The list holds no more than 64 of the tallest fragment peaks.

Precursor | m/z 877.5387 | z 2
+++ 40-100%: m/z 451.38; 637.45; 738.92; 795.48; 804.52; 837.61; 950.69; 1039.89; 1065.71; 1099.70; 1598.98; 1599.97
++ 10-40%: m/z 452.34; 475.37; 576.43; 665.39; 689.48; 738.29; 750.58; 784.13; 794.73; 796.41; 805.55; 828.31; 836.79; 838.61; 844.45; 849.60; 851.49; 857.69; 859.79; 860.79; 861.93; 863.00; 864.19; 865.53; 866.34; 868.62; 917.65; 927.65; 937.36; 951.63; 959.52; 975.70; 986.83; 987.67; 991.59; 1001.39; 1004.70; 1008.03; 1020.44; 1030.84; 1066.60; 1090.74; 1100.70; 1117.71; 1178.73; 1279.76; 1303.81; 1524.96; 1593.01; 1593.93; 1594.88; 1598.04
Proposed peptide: [TMTpro]-GITIDISLWK[TMTpro] - 0.99
Modifications: a TMTpro tag on the N-terminus and a TMTpro tag on K10; Calculated mass: 1753.0635 Da; Mass error: -0.4 ppm; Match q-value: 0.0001; Precursor neutral mass: 1753.063 Da
Labelled peaks:
451.38: y1+
637.45: y2+
750.58: y3+
837.61: y4+
950.69: y5+
1065.71: y6+
1178.73: y7+
1279.76: y8+
475.37: b2+
576.43: b3+
689.48: b4+
804.52: b5+
917.65: b6+
1004.70: b7+
1117.71: b8+
1303.81: b9+
1099.70: b8-H2O+
868.62: p-H2O++
452.34: y1+ M+1
805.55: b5+ M+1
838.61: y4+ M+1
951.63: y5+ M+1
1066.60: y6+ M+1
1100.70: b8-H2O+ M+1

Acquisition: Sample from Homo sapiens. HEK293T cells were subjected to Torin1 treatment or withdrawal of single amino acids, and newly synthesized proteins were labelled with azidohomoalanine, enriched on streptavidin and quantified by TMTpro 16plex. Sample details: strain: HEK293T; material: cultured cells; extract: AHA-labelled newly synthesized proteins, streptavidin enrichment. Proteins were subjected to digestion with trypsin. Precursors were fragmented using CID; instrument: Orbitrap Fusion Lumos. Fragment tolerance: 0.5 m/z.